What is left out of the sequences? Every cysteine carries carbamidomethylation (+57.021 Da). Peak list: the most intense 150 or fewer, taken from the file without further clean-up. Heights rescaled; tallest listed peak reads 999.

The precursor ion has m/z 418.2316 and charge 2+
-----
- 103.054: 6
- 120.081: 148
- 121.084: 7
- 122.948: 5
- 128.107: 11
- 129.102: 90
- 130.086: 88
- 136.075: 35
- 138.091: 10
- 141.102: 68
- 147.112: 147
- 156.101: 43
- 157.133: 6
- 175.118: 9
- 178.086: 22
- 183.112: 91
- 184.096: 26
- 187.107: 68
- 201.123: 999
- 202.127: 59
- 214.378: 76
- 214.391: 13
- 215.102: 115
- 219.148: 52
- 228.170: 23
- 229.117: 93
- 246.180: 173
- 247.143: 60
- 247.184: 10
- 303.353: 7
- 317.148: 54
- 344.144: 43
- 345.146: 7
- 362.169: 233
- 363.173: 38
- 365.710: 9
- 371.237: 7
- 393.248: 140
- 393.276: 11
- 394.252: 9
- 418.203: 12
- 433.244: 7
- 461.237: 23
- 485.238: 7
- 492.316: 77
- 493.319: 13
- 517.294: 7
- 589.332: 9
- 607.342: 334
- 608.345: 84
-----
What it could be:
* DLDVFVK 99%
Modifications: none; Formula: C39H62N8O12; Error: -0.1 ppm; Explained intensity: 85%; Backbone bonds with an ion: 5 of 6; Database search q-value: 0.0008; Measured neutral mass: 834.449 Da
Explained peaks:
- 201.123: a2
- 607.342: y5
- 362.169: int DVF
- 246.180: y2
- 120.081: F immonium
- 147.112: y1
- 393.248: y3
- 215.102: int DV
- 229.117: b2
- 129.102: y1-18
- 130.086: y1-17
- 608.345: y5+i
- 492.316: y4
- 187.107: int DV-28
- 247.143: int VF
- 202.127: a2+i
- 219.148: int VF-28
- 344.144: b3
- 363.173: int DVF+i
- 228.170: y2-18
- 461.237: int DVFV
- 493.319: y4+i
- 247.184: y2+i
- 589.332: y5-18
- 394.252: y3+i
- 121.084: F immonium+i
- 345.146: b3+i

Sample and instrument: Species of origin: Nautilia sp. PV-1. The proteins were cleaved with trypsin. Spectrometer: Q Exactive HF.